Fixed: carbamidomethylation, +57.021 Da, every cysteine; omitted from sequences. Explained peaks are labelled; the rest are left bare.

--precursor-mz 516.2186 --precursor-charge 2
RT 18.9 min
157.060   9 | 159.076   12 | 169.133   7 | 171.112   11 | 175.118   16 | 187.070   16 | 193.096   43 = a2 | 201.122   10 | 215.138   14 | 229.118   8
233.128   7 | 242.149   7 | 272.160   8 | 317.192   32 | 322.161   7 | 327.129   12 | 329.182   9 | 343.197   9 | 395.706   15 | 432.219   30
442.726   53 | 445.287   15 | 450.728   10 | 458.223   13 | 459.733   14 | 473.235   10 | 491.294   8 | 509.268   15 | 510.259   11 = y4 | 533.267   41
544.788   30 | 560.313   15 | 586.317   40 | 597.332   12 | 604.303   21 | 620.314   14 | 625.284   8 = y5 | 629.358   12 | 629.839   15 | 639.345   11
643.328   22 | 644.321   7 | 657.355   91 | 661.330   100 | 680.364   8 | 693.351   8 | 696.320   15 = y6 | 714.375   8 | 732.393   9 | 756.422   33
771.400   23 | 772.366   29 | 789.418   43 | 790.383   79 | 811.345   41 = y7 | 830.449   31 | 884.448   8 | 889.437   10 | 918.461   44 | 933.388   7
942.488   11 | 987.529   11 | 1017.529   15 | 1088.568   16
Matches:
1. GYDADFSEK, fairly confident
Molecular formula: C45H62N10O18; Precursor mass error: -1.7 ppm; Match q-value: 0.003; From protein: 4-aminobutyrate aminotransferase (UGA1, P17649); Location: 156-164; Protein's organism: Saccharomyces cerevisiae; Neutral mass: 1030.423 Da; Stretches of unproven order: G1-Y2, F6-K9

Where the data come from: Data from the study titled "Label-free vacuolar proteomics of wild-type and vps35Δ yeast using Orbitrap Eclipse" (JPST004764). The sample originates from Saccharomyces cerevisiae. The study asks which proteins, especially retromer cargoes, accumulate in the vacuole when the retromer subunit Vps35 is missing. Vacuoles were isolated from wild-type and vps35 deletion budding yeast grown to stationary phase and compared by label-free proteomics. Sample details: strain: BY4741; material: isolated vacuoles; genotype: vps35 deletion; time: stationary phase. The digesting enzyme was trypsin. MS2 spectra: HCD, acquired on Orbitrap Eclipse.